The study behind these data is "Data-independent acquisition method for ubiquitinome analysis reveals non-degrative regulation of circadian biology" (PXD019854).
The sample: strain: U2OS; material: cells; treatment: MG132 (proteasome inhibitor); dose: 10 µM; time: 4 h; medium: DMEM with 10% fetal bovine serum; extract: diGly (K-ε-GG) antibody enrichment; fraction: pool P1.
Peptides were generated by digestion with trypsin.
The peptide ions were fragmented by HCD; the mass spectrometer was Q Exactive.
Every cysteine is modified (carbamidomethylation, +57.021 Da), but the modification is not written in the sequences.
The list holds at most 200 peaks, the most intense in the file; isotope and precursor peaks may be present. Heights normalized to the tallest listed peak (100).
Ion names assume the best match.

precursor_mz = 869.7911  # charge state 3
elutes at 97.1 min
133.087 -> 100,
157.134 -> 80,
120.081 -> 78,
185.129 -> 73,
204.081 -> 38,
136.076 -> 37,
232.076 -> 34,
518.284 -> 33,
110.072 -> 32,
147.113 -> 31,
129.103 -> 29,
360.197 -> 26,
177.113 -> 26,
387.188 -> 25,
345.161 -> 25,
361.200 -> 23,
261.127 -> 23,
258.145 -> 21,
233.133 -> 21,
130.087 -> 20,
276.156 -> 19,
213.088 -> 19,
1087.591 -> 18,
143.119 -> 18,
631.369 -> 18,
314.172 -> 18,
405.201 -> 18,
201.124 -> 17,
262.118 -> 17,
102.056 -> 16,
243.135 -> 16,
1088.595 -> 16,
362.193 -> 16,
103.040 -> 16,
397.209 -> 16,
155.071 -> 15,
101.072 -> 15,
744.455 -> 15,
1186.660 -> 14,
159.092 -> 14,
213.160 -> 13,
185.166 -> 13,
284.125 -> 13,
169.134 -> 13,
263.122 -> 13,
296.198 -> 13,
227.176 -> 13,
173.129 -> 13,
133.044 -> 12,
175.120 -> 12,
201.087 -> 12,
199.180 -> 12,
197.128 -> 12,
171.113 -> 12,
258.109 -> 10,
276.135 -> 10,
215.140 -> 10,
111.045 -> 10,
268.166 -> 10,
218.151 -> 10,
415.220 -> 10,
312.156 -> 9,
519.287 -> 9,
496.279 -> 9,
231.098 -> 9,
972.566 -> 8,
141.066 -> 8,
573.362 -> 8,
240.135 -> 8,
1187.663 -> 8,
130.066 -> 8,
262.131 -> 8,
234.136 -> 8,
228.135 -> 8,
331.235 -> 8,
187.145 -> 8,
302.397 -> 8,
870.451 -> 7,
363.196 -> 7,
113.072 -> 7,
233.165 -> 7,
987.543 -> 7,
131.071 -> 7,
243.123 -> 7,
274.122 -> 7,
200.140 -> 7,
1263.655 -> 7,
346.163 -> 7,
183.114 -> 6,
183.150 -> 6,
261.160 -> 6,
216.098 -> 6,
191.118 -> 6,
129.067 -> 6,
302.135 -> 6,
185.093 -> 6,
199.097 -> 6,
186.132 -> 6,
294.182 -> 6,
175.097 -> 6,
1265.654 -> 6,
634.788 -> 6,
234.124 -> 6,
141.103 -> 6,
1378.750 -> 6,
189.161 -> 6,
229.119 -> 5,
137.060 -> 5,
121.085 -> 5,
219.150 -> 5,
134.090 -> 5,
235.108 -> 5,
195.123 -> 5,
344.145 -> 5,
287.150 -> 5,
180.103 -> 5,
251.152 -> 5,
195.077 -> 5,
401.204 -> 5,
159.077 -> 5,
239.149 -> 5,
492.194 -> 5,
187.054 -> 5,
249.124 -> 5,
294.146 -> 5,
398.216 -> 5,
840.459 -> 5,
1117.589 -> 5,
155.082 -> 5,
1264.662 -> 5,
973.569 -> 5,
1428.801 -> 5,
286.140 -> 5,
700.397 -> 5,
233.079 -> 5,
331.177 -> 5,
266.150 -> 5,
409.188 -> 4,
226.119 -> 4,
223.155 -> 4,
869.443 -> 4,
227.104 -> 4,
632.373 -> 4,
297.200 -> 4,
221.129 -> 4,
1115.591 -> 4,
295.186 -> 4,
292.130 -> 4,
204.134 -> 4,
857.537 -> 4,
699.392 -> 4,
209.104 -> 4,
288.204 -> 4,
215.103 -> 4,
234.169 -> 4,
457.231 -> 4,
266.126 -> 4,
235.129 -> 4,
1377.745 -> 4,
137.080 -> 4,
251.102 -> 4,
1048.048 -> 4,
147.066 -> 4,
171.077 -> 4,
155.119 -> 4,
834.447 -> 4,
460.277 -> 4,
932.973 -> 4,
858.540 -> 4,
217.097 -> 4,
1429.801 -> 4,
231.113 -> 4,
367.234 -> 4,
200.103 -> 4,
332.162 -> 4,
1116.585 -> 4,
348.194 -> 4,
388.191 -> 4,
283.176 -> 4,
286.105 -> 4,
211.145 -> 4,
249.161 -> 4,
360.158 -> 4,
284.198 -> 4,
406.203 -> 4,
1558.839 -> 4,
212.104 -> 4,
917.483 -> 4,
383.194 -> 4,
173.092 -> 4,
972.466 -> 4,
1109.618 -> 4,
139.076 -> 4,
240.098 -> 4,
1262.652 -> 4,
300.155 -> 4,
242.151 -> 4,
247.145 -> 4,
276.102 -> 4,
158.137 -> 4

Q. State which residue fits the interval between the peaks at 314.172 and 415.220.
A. A residue mass of 101.048, that of threonine (T), matches the observed gap of 101.048.

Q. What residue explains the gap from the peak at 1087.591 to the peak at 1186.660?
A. The gap amounts to 99.069; the matching residue is valine (V) at residue mass 99.068.

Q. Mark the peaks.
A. 147.11 (y1 +K), 276.16 (y2 +E), 405.20 (y3 +E), 518.28 (y4 +I), 631.37 (y5 +I), 744.46 (y6 +L), 857.54 (y7 +L), 972.57 (y8 +D), 1087.59 (y9 +D), 1186.66 (y10 +V), 1428.80 (y11 +K[GG]), 185.13 (b2 +LA), 314.17 (b3 +E), 415.22 (b4 +T), 129.10 (y1-H2O), 130.09 (y1-NH3), 258.15 (y2-H2O), 387.19 (y3-H2O), 834.45 (y13-H2O 2+), 397.21 (b4-H2O), 496.28 (b5-H2O), 157.13 (a2), 284.13 (internal AET-H2O), 302.14 (internal AET), 344.15 (internal DDL), 348.19 (internal TVF), 401.20 (internal AETV), 409.19 (internal FNF), 457.23 (internal DDLL), 101.07 (immonium Q), 102.06 (immonium E), 120.08 (immonium F), 121.09 (immonium F isotope), 158.14 (a2 isotope), 186.13 (b2 isotope), 388.19 (y3-H2O isotope), 398.22 (b4-H2O isotope), 406.20 (y3 isotope), 519.29 (y4 isotope), 632.37 (y5 isotope), 858.54 (y7 isotope), 973.57 (y8 isotope), 1088.60 (y9 isotope), 1187.66 (y10 isotope), 1429.80 (y11 isotope)

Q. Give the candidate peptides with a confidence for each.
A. LAETVFNFQEK[GG]VDDLLIIEEK (firm, 99%)
Apparently also in the isolation window: CALM[Oxidation]EQVAHQTIVM[Oxidation]QFILELAK (3+, m/z 869.12): 218.15 (y2), 232.08 (b2), 331.24 (y3), 345.16 (b3), 460.28 (y4), 492.19 (b4), 573.36 (y5)